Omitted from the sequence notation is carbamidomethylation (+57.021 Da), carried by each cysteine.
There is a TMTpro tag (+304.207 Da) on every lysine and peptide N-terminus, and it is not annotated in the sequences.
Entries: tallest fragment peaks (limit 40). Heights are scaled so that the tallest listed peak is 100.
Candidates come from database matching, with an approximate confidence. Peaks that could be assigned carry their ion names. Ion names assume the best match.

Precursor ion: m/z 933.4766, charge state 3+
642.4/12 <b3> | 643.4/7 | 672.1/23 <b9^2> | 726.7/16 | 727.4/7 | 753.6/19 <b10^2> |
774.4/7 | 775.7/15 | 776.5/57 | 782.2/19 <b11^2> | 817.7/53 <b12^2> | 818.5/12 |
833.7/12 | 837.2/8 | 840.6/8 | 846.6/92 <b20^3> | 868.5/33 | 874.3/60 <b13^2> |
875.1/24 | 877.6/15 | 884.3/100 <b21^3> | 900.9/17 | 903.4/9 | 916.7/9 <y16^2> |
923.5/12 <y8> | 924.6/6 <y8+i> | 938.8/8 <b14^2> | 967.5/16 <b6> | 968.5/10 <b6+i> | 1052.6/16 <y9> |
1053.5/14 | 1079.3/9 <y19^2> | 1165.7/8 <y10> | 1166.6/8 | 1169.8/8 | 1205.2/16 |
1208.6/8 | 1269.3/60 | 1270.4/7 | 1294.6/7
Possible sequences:
* HSLPDLPYDYGALEPHINAQIM, probability 0.90
Modifications: only the fixed ones | Formula: C121[13C]7H193N29[15N]2O37S | Matched intensity: 56% | Backbone bonds with an ion: 10 of 21 | Protein: Superoxide dismutase [Mn], mitochondrial (SOD2, P04179) | Residues: 26-47 | Neutral mass: 2797.408 Da | Termini: one end was not made by the enzyme | Residues whose order the peaks leave open: H1-L3, P4-L6, P7-D9, P15-Q20

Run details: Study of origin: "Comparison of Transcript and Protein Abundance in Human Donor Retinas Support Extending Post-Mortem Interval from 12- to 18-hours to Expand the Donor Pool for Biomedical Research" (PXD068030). Source organism: Homo sapiens. Sample details: material: retina (macular punch inferior to fovea); mixed in multiplex: post-mortem interval 12 h and 18 h, 7 donors; fraction: high pH fraction 26% acetonitrile. Digestion was done with trypsin. Instrument: Orbitrap Eclipse; fragmentation: CID. Fragment masses are of low resolution, good to about 0.5 m/z.